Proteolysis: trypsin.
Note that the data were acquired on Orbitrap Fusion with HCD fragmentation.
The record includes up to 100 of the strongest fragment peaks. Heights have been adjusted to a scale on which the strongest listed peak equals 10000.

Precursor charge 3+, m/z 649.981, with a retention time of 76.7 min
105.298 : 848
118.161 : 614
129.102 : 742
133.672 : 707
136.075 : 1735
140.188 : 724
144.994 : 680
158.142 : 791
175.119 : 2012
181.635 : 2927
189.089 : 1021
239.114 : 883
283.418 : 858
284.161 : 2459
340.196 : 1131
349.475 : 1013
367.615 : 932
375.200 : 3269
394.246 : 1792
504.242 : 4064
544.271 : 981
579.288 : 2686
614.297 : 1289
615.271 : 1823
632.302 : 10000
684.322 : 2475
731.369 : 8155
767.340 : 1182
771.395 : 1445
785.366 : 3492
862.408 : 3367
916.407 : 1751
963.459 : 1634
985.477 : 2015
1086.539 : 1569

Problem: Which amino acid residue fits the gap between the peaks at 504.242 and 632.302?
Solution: The step is 128.060; glutamine (Q) has residue mass 128.059 and matches it.

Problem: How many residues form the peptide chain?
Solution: 17 amino acid residues.

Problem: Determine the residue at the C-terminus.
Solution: Arginine, written R.

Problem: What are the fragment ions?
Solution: y1 at 175.12; b2 at 189.09; b3-H2O at 284.16; y3 at 375.20; y4 at 504.24; y5-H2O at 614.30; y5-NH3 at 615.27; y5 at 632.30; internal-PKDEVD at 684.32; y6 at 731.37; b7 at 771.40; y7 at 862.41; y8 at 963.46; b9 at 985.48; b10 at 1086.54

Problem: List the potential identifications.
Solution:
* STLPKDEVDTMVQEAER - 99%

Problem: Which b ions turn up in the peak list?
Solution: b2, b7, b9 and b10.

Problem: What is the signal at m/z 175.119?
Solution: Ion y1 is the peak at m/z 175.119: the last residue (R), charge 1+.